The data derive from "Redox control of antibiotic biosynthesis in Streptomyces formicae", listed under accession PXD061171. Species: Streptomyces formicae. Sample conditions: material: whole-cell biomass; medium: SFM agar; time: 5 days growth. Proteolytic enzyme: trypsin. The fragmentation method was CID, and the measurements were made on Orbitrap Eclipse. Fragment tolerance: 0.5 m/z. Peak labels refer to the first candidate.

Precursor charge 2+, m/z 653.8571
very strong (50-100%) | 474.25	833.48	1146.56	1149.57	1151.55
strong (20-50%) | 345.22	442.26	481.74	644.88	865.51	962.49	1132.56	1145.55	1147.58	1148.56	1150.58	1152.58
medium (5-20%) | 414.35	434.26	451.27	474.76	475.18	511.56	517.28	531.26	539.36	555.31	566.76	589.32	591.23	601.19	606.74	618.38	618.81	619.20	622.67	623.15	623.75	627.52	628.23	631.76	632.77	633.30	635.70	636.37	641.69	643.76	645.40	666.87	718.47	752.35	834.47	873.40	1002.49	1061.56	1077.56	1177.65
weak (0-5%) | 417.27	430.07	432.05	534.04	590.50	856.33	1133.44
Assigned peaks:
345.22 → y3 +VAR
474.25 → y4 +E
589.32 → y5 +D
752.35 → y6 +Y
865.51 → y7 +L
442.26 → b1 +(tmtpro)-H
555.31 → b2 +L
718.47 → b3 +Y
833.48 → b4 +D
962.49 → b5 +E
481.74 → b5^2
1061.56 → b6 +V
531.26 → b6^2
1132.56 → b7 +A
414.35 → a1
644.88 → precursor-18^2
834.47 → b4 isotope
1133.44 → b7 isotope
Hits:
- (tmtpro)-HLYDEVAR [99%]
Calculated mass: 1305.7002 Da | Precursor error: -0.4 ppm | Explained intensity: 43% | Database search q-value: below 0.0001 | From protein: Shikimate kinase (aroK, A0A291Q472) | Location: 138-145 | Taxon: Streptomyces formicae | Residues whose order the peaks leave open: none